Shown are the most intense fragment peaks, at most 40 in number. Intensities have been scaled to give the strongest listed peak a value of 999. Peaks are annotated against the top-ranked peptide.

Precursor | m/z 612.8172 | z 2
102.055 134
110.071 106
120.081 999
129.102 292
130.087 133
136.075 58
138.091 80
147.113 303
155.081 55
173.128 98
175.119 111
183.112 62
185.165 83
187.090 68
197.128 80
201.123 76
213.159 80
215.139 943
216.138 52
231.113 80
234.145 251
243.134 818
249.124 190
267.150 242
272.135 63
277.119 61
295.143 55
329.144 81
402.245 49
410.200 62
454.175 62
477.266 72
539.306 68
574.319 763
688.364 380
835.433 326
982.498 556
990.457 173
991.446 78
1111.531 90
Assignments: 147.113 is y1 | 477.266 is y5 | 574.319 is y6 | 688.364 is y7 | 835.433 is y8 | 982.498 is y9 | 1111.531 is y10 | 243.134 is b2 | 129.102 is y1-H2O | 130.087 is y1-NH3 | 215.139 is a2 | 249.124 is internal EF-CO | 267.150 is internal FF-CO | 277.119 is internal EF | 295.143 is internal FF | 329.144 is internal PSGS | 102.055 is imm E | 120.081 is imm F
Rank 1: LEFFNPSGSVK
Match confidence: 98%
Lower-ranked matches: none close
Modified residues: none
Formula: C57H85N13O17
Monoisotopic mass: 1223.6186 Da
Mass error: +1.0 ppm
Matched intensity: 77%
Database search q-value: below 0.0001
Protein match: Probable cysteine synthase (ytkP, O34476)
Taxon: Bacillus subtilis
Precursor neutral mass: 1223.620 Da
Residues the ladder does not order: S7-V10

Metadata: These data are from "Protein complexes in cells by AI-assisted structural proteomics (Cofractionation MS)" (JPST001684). Species sampled: Bacillus subtilis subsp. subtilis str. 168. Sample conditions: strain: 168. The proteins had been digested by trypsin. Instrument used: Q Exactive.